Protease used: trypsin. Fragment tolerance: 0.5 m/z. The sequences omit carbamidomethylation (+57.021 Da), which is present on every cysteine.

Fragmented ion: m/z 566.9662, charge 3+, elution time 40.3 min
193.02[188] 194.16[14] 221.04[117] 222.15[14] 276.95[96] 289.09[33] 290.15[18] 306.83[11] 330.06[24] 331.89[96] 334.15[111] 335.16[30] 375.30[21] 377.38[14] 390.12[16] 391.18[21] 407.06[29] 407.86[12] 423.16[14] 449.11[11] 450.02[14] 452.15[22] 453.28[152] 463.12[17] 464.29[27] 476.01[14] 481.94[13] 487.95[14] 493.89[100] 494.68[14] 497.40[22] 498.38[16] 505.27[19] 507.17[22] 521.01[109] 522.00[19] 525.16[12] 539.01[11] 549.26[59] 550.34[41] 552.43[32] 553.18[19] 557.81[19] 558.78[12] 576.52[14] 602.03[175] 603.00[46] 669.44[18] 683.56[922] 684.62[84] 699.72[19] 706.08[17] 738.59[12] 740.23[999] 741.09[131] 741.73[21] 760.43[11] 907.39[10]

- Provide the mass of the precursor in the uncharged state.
  Evaluating 3 × (m/z − 1.00728) gives 1697.877 Da.

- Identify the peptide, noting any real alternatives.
  GYIYVEAYKQTHVK (99%)

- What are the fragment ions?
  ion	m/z
a2	193.02
b2	221.04
b3	334.15
y7²⁺	452.15
y12³⁺	493.89
b4	497.40
y9²⁺	552.43
y10²⁺	602.03
y11²⁺	683.56
y6 or y12²⁺	740.23

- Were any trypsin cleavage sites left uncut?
  Missed sites: 1, after K9.